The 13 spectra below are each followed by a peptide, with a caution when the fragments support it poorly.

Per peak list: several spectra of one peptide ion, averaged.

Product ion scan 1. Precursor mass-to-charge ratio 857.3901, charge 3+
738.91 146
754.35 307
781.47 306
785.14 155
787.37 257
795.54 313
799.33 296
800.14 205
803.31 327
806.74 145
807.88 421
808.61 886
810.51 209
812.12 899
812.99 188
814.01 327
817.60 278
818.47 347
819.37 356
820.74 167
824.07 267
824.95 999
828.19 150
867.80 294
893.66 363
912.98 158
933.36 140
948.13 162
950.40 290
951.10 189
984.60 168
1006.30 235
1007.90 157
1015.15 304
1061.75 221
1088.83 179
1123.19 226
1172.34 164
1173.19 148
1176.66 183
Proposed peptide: INS(ph)FENYGENNNNIIIIDHEK (prob. 0.90)
Residues whose order the peaks leave open: I1-N2, G8-N12, N13-I15, I16-K21
Peak labels:
738.91 146 b12^2
754.35 307 y6
781.47 306 unknown
785.14 155 b6
787.37 257 unknown
795.54 313 unknown
799.33 296 unknown
800.14 205 unknown
803.31 327 unknown
806.74 145 unknown
807.88 421 unknown
808.61 886 unknown
810.51 209 unknown
812.12 899 y14^2
812.99 188 unknown
814.01 327 unknown
817.60 278 unknown
818.47 347 unknown
819.37 356 unknown
820.74 167 unknown
824.07 267 unknown
824.95 999 p-H3PO4^3
828.19 150 unknown
867.80 294 unknown
893.66 363 y15^2
912.98 158 unknown
933.36 140 unknown
948.13 162 unknown
950.40 290 y16^2
951.10 189 unknown
984.60 168 unknown
1006.30 235 unknown
1007.90 157 unknown
1015.15 304 y17^2
1061.75 221 unknown
1088.83 179 y18^2
1123.19 226 y19-H3PO4^2
1172.34 164 y19^2
1173.19 148 unknown
1176.66 183 unknown

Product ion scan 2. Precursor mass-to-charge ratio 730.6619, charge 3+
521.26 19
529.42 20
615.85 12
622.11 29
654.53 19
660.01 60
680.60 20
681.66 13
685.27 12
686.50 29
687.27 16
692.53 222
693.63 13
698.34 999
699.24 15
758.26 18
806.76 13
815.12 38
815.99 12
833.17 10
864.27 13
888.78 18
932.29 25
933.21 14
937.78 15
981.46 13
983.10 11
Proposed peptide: DNSFNEESKS(ph)EEGKIQLR (prob. 0.75) or DNSFNEES(ph)KSEEGKIQLR (prob. 0.15)
These differ only in where the modification sits.
Peak labels for the leading candidate:
521.26 19 unknown
529.42 20 unknown
615.85 12 unknown
622.11 29 unknown
654.53 19 unknown
660.01 60 y17-H3PO4^3
680.60 20 unknown
681.66 13 unknown
685.27 12 unknown
686.50 29 unknown
687.27 16 unknown
692.53 222 y17^3
693.63 13 unknown
698.34 999 p-H3PO4^3
699.24 15 unknown
758.26 18 unknown
806.76 13 unknown
815.12 38 y14-H3PO4^2
815.99 12 unknown
833.17 10 unknown
864.27 13 unknown
888.78 18 unknown
932.29 25 y16-H3PO4^2
933.21 14 unknown
937.78 15 unknown
981.46 13 unknown
983.10 11 unknown

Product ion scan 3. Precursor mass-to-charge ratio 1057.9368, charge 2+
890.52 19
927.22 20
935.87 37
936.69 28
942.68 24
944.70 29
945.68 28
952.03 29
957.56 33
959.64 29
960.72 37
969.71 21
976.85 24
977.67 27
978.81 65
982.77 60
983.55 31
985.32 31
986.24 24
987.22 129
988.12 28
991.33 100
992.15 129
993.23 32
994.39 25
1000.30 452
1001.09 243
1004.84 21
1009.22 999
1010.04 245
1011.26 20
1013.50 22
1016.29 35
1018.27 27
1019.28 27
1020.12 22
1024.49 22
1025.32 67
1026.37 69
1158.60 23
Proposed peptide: NNNIEEKDTS(ph)SFEHNEK (prob. 0.40) or NNNIEEKDT(ph)SSFEHNEK (prob. 0.30) or NNNIEEKDTSS(ph)FEHNEK (prob. 0.15)
These differ only in where the modification sits.
Peak labels for the leading candidate:
890.52 19 y7
927.22 20 unknown
935.87 37 unknown
936.69 28 unknown
942.68 24 unknown
944.70 29 unknown
945.68 28 unknown
952.03 29 unknown
957.56 33 b8
959.64 29 unknown
960.72 37 unknown
969.71 21 unknown
976.85 24 unknown
977.67 27 unknown
978.81 65 unknown
982.77 60 unknown
983.55 31 unknown
985.32 31 unknown
986.24 24 unknown
987.22 129 unknown
988.12 28 unknown
991.33 100 unknown
992.15 129 y16-H2O^2
993.23 32 unknown
994.39 25 unknown
1000.30 452 unknown
1001.09 243 unknown
1004.84 21 unknown
1009.22 999 p-H3PO4^2
1010.04 245 unknown
1011.26 20 unknown
1013.50 22 unknown
1016.29 35 unknown
1018.27 27 unknown
1019.28 27 unknown
1020.12 22 unknown
1024.49 22 unknown
1025.32 67 unknown
1026.37 69 unknown
1158.60 23 unknown

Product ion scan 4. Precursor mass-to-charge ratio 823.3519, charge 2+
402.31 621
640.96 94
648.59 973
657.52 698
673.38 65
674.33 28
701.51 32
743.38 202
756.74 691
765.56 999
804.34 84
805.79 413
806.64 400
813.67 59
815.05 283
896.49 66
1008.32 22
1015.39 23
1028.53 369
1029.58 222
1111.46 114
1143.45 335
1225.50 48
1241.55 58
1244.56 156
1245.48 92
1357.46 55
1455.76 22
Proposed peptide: FSS(ph)TDGNNNNIINR (prob. 0.35) or FS(ph)STDGNNNNIINR (prob. 0.35) or FSST(ph)DGNNNNIINR (prob. 0.20)
These differ only in where the modification sits.
Peak labels for the leading candidate:
402.31 621 y3
640.96 94 unknown
648.59 973 unknown
657.52 698 y12-H3PO4^2
673.38 65 unknown
674.33 28 unknown
701.51 32 unknown
743.38 202 y6
756.74 691 unknown
765.56 999 unknown
804.34 84 unknown
805.79 413 unknown
806.64 400 unknown
813.67 59 unknown
815.05 283 unknown
896.49 66 unknown
1008.32 22 unknown
1015.39 23 unknown
1028.53 369 y9
1029.58 222 y9 isotope
1111.46 114 unknown
1143.45 335 y10
1225.50 48 unknown
1241.55 58 unknown
1244.56 156 y11 or b11
1245.48 92 unknown
1357.46 55 b12
1455.76 22 unknown

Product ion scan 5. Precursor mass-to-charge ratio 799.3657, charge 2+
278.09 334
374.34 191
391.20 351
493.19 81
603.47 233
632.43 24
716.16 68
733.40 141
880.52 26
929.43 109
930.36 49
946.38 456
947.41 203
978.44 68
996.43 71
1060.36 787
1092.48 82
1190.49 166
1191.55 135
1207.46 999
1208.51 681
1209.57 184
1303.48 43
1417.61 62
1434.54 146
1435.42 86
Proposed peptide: YNIFNNNDNDNLK (prob. 0.99)
Residues whose order the peaks leave open: Y1-N2, N9-D10, N11-K13
Peak labels:
278.09 334 b2
374.34 191 y3
391.20 351 b3
493.19 81 unknown
603.47 233 y5
632.43 24 unknown
716.16 68 unknown
733.40 141 unknown
880.52 26 b7
929.43 109 y8-NH3
930.36 49 y8-NH3 isotope
946.38 456 y8
947.41 203 y8 isotope
978.44 68 b8-NH3
996.43 71 unknown
1060.36 787 y9
1092.48 82 b9-NH3
1190.49 166 y10-NH3
1191.55 135 y10-NH3 isotope
1207.46 999 y10
1208.51 681 y10 isotope
1209.57 184 unknown
1303.48 43 y11-NH3
1417.61 62 y12-NH3
1434.54 146 y12 or b12-NH3
1435.42 86 unknown

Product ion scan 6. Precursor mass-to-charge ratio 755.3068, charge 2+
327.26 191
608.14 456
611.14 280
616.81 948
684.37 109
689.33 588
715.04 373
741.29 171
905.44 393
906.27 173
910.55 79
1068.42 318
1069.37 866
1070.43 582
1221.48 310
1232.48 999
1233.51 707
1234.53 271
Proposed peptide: NYYETSM(ox)W(ox)NNR (prob. 0.90)
Residues whose order the peaks leave open: N1-Y2, E4-M7, W8-N9, N10-R11
Peak labels:
327.26 191 unknown
608.14 456 unknown
611.14 280 unknown
616.81 948 y9^2
684.37 109 unknown
689.33 588 unknown
715.04 373 unknown
741.29 171 b6-NH3
905.44 393 b7
906.27 173 b7 isotope
910.55 79 unknown
1068.42 318 unknown
1069.37 866 y8
1070.43 582 y8 isotope
1221.48 310 b9
1232.48 999 y9
1233.51 707 y9 isotope
1234.53 271 unknown

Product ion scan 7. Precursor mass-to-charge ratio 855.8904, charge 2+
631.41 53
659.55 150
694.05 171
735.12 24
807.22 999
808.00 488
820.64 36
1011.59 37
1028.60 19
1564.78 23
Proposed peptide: IINDEDNS(ph)VSHFIK (prob. 0.80) or IINDEDNSVS(ph)HFIK (prob. 0.10)
These differ only in where the modification sits.
Peak labels for the leading candidate:
631.41 53 y5
659.55 150 unknown
694.05 171 y12-H3PO4^2
735.12 24 unknown
807.22 999 p-H3PO4^2
808.00 488 unknown
820.64 36 unknown
1011.59 37 y8
1028.60 19 y9-H3PO4
1564.78 23 b13

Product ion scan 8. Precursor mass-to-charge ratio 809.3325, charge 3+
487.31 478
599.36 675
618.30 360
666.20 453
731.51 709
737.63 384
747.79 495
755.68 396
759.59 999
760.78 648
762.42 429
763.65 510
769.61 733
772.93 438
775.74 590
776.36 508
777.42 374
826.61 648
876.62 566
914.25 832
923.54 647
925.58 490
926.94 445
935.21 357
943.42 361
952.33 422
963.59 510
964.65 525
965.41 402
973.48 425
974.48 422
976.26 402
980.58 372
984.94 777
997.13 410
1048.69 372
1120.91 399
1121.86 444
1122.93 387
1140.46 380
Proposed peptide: YYT(ph)DDNILC(cam)NTFNLTC(cam)YR (prob. 0.45) or YY(ph)TDDNILC(cam)NTFNLTC(cam)YR (prob. 0.30) or Y(ph)YTDDNILC(cam)NTFNLTC(cam)YR (prob. 0.15)
These differ only in where the modification sits.
Peak labels for the leading candidate:
487.31 478 unknown
599.36 675 y4
618.30 360 unknown
666.20 453 unknown
731.51 709 y11^2
737.63 384 unknown
747.79 495 unknown
755.68 396 unknown
759.59 999 unknown
760.78 648 unknown
762.42 429 unknown
763.65 510 unknown
769.61 733 unknown
772.93 438 unknown
775.74 590 unknown
776.36 508 unknown
777.42 374 unknown
826.61 648 y6
876.62 566 unknown
914.25 832 unknown
923.54 647 unknown
925.58 490 unknown
926.94 445 unknown
935.21 357 unknown
943.42 361 unknown
952.33 422 unknown
963.59 510 unknown
964.65 525 unknown
965.41 402 unknown
973.48 425 y7
974.48 422 unknown
976.26 402 unknown
980.58 372 unknown
984.94 777 unknown
997.13 410 unknown
1048.69 372 unknown
1120.91 399 unknown
1121.86 444 unknown
1122.93 387 unknown
1140.46 380 unknown

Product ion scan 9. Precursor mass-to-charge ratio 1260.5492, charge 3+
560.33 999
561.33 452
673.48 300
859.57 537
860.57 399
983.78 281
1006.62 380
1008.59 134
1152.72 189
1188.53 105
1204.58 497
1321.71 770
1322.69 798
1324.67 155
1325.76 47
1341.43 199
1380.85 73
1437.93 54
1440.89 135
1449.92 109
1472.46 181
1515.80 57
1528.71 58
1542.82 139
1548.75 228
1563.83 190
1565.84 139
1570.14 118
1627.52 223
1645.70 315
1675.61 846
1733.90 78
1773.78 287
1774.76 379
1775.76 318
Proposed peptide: (ac)-S(ph)TK(ac)EETFNNENDIEGNTEEIVDTFDALGLNEK (prob. 0.30) or (ac)-ST(ph)K(ac)EETFNNENDIEGNTEEIVDTFDALGLNEK (prob. 0.15) or (ac)-STK(ac)EET(ph)FNNENDIEGNTEEIVDTFDALGLNEK (prob. 0.10)
These differ only in where the modification sits.
Peak labels for the leading candidate:
560.33 999 y5
561.33 452 y5 isotope
673.48 300 y6
859.57 537 y8
860.57 399 unknown
983.78 281 unknown
1006.62 380 y9
1008.59 134 unknown
1152.72 189 y21-H2O^2
1188.53 105 unknown
1204.58 497 unknown
1321.71 770 y12
1322.69 798 y12 isotope
1324.67 155 unknown
1325.76 47 unknown
1341.43 199 unknown
1380.85 73 unknown
1437.93 54 unknown
1440.89 135 unknown
1449.92 109 unknown
1472.46 181 unknown
1515.80 57 unknown
1528.71 58 unknown
1542.82 139 unknown
1548.75 228 unknown
1563.83 190 y14
1565.84 139 unknown
1570.14 118 unknown
1627.52 223 unknown
1645.70 315 unknown
1675.61 846 unknown
1733.90 78 unknown
1773.78 287 unknown
1774.76 379 b15-H3PO4
1775.76 318 b15-H3PO4 isotope

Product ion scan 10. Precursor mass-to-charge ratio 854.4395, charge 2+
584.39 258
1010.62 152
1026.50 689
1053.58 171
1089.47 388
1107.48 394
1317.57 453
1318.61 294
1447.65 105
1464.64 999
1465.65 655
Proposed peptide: VKSLSS(ph)PNITPIFPQ (prob. 0.50) or VKS(ph)LSSPNITPIFPQ (prob. 0.20) or VKSLS(ph)SPNITPIFPQ (prob. 0.15)
These differ only in where the modification sits.
Peak labels for the leading candidate:
584.39 258 b6-H3PO4 or y5-NH3
1010.62 152 unknown
1026.50 689 y9
1053.58 171 unknown
1089.47 388 b10-H2O
1107.48 394 b10
1317.57 453 b12
1318.61 294 b12 isotope
1447.65 105 b13-NH3
1464.64 999 b13
1465.65 655 b13 isotope

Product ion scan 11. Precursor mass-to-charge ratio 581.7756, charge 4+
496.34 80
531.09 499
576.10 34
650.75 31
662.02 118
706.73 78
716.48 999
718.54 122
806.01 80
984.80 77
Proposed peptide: KSESVNEHATS(ph)KDDPVYIPK (prob. 0.20) or KSES(ph)VNEHATSKDDPVYIPK (prob. 0.15) or KS(ph)ESVNEHATSKDDPVYIPK (prob. 0.15) or KSESVNEHAT(ph)SKDDPVYIPK (prob. 0.10)
These differ only in where the modification sits.
Peak labels for the leading candidate:
496.34 80 unknown
531.09 499 b5
576.10 34 unknown
650.75 31 unknown
662.02 118 b18-H3PO4^3
706.73 78 unknown
716.48 999 y6
718.54 122 unknown
806.01 80 unknown
984.80 77 b17^2

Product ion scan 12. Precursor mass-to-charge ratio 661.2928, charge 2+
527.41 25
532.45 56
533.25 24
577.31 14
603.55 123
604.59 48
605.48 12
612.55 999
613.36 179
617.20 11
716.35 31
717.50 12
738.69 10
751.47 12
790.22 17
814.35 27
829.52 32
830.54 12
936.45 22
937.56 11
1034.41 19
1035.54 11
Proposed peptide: IGSHLS(ph)DDEIR (prob. 0.90) or IGS(ph)HLSDDEIR (prob. 0.10)
These differ only in where the modification sits.
Residues whose order the peaks leave open: I1-L5, S6-D7, D8-R11
Peak labels for the leading candidate:
527.41 25 y9-H3PO4^2
532.45 56 y4
533.25 24 unknown
577.31 14 b6-H3PO4
603.55 123 unknown
604.59 48 unknown
605.48 12 unknown
612.55 999 p-H3PO4^2
613.36 179 unknown
617.20 11 unknown
716.35 31 y6-H3PO4
717.50 12 y6-H3PO4 isotope
738.69 10 unknown
751.47 12 unknown
790.22 17 unknown
814.35 27 y6
829.52 32 y7-H3PO4
830.54 12 y7-H3PO4 isotope
936.45 22 b9-H3PO4
937.56 11 b9-H3PO4 isotope
1034.41 19 unknown
1035.54 11 unknown

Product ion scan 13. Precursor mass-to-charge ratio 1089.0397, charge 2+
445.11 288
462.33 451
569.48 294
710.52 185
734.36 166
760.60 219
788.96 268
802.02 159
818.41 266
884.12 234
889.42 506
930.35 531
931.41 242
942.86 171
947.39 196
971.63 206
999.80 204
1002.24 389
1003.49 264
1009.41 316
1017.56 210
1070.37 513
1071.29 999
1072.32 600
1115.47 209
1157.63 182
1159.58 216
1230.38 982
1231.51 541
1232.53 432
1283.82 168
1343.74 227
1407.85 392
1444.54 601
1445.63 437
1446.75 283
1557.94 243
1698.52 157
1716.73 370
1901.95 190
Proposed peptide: FQDDNITIDIIENALSNNK (prob. 0.99)
Residues whose order the peaks leave open: F1-Q2, D3-N5, N13-L15, S16-K19
Peak labels:
445.11 288 y4-NH3
462.33 451 y4
569.48 294 unknown
710.52 185 unknown
734.36 166 unknown
760.60 219 y7
788.96 268 unknown
802.02 159 unknown
818.41 266 unknown
884.12 234 unknown
889.42 506 y8
930.35 531 b8-NH3
931.41 242 b8-NH3 isotope
942.86 171 unknown
947.39 196 b8
971.63 206 unknown
999.80 204 unknown
1002.24 389 y9
1003.49 264 unknown
1009.41 316 unknown
1017.56 210 unknown
1070.37 513 unknown
1071.29 999 unknown
1072.32 600 unknown
1115.47 209 y10
1157.63 182 b10-H2O
1159.58 216 unknown
1230.38 982 y11
1231.51 541 y11 isotope
1232.53 432 unknown
1283.82 168 unknown
1343.74 227 y12
1407.85 392 unknown
1444.54 601 y13
1445.63 437 y13 isotope
1446.75 283 unknown
1557.94 243 y14
1698.52 157 unknown
1716.73 370 unknown
1901.95 190 y17

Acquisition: Sample from Plasmodium falciparum. The experiment used CID for fragmentation. Low-resolution MS/MS; allow 0.5 m/z on fragment masses.